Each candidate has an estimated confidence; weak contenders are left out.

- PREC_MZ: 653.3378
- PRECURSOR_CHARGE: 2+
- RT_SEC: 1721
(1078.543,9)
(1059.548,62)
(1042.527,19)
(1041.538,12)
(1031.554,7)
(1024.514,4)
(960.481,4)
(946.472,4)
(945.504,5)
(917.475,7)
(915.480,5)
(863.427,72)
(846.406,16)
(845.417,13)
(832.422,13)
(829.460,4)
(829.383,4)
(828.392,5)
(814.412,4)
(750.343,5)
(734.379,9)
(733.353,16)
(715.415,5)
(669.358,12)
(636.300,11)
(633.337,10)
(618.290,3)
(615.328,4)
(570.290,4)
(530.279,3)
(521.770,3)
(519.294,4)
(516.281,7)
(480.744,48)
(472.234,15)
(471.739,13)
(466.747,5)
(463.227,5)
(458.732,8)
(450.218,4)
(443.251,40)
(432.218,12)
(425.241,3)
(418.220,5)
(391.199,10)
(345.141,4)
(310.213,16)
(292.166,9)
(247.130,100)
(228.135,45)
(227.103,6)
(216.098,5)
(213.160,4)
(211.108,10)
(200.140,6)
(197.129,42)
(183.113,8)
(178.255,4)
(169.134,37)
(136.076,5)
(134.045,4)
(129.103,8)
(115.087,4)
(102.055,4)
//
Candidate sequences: {"LNYKNTEPVLD": "very high, 99%"}
Modified residues: none; Elemental formula: C58H92N14O20; Calculated monoisotopic mass: 1304.6612 Da; Precursor error: -0.1 ppm; Backbone bonds with an ion: 9 of 10; Cleavage: one end was not made by the enzyme; Order not fixed by the main ion series: L1-N2
Explained peaks: 102.055 imm(E); 134.045 y(1)+; 136.076 imm(Y); 169.134 internal PV-CO; 197.129 internal PV; 200.140 a(2)+; 211.108 b(2)-NH3+; 213.160 internal VL; 216.098 internal NT; 227.103 internal EP; 228.135 b(2)+; 247.130 y(2)+; 292.166 internal YK; 310.213 internal PVL; 345.141 internal NTE; 391.199 b(3)+; 425.241 y(4)-H2O+; 432.218 b(7)++; 443.251 y(4)+; 471.739 b(8)-H2O++; 472.234 b(8)-NH3++; 480.744 b(8)++; 519.294 b(4)+; 521.770 b(9)-NH3++; 530.279 b(9)++; 615.328 b(5)-H2O+; 633.337 b(5)+; 734.379 b(6)+; 845.417 b(7)-H2O+; 846.406 b(7)-NH3+; 863.427 b(7)+; 915.480 y(8)+; 960.481 b(8)+; 1031.554 a(9)+; 1041.538 b(9)-H2O+; 1042.527 b(9)-NH3+; 1059.548 b(9)+; 1078.543 y(9)+

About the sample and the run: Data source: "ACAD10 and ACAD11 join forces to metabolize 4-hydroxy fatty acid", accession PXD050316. The sample analysed here came from Homo sapiens. Sample conditions: material: cell lysate affinity pull-down; extract: anti-HA pull-down. The digest was prepared with Glu-C. Instrument and fragmentation method: Orbitrap Fusion Lumos, HCD.